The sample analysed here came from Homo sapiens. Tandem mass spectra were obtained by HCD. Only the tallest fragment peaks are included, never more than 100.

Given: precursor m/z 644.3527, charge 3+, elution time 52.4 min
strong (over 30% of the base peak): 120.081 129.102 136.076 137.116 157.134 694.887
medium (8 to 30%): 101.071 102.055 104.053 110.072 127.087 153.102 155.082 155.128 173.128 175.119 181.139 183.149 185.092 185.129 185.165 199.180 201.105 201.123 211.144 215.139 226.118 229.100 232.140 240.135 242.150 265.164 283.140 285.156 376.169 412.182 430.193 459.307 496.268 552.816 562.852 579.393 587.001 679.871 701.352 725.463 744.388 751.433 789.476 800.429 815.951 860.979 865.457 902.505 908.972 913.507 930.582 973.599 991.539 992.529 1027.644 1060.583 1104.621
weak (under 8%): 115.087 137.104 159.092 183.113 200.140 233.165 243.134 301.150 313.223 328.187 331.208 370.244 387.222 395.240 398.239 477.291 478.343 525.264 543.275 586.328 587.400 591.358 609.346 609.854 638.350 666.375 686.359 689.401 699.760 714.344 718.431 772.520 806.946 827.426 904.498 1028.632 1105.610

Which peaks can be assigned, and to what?
175.119  y1 +R
232.140  y2 +G
331.208  y3 +V
459.307  y4 +K
587.400  y5 +K
718.431  y6 +M
789.476  y7 +A
395.240  y7^2+
904.498  y8 +D
991.539  y9 +S
496.268  y9^2+
1104.621  y10 +I
552.816  y10^2+
609.346  y11^2+ +I
666.375  y12^2+ +N
694.887  y13^2+ +G
751.433  y14^2+ +I
815.951  y15^2+ +E
587.001  y16^3+ +K
301.150  b3 +GDK
430.193  b4 +E
543.275  b5 +I
714.344  b7 +GN
827.426  b8 +I
806.946  y15-18^2+
283.140  b3-18
412.182  b4-18
525.264  b5-18
638.350  parent-18^3+
285.156  int IGN
398.239  int IGNI
102.055  imm(E)
104.053  imm(M)

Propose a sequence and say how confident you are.
GDKEIGNIISDAMKKVGR
Probability: 0.99